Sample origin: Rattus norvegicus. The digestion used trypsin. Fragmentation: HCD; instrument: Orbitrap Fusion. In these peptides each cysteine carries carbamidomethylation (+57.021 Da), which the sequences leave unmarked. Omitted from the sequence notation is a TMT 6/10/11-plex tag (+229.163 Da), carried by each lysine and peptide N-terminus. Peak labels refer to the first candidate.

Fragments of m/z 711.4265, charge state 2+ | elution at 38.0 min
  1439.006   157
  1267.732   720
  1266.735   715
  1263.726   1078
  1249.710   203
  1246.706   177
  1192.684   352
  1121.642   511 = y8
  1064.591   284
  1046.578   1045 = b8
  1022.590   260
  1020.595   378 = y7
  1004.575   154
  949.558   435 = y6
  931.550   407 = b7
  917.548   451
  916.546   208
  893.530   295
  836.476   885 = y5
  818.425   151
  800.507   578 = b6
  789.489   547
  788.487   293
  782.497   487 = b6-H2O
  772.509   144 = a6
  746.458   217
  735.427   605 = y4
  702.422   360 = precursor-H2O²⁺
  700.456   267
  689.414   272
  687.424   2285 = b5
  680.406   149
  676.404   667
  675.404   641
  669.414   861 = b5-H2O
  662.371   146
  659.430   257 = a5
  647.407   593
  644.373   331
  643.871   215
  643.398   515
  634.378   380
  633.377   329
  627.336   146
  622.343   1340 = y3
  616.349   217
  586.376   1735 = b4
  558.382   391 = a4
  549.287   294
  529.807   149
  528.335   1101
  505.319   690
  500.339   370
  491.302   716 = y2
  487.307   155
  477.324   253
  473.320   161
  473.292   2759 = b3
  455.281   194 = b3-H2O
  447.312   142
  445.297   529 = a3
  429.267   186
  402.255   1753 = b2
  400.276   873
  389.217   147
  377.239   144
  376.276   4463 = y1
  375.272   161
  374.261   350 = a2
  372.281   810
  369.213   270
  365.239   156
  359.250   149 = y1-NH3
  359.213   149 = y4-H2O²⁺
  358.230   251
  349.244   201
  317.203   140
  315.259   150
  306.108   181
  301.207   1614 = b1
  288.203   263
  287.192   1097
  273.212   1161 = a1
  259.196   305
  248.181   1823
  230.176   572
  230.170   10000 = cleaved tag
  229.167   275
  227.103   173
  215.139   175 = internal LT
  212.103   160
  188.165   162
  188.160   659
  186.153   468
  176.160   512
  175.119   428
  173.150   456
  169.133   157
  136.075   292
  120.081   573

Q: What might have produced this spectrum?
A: ATALTIMDK
Reliability: 99%
Further peaks fit a co-eluting peptide: GIQFLQEK [z=2] - b2 400.276, y2 505.319, b3 528.335, y3 633.377, b4 675.404, y4 746.458, b5 788.487, y5 893.530, b6 916.546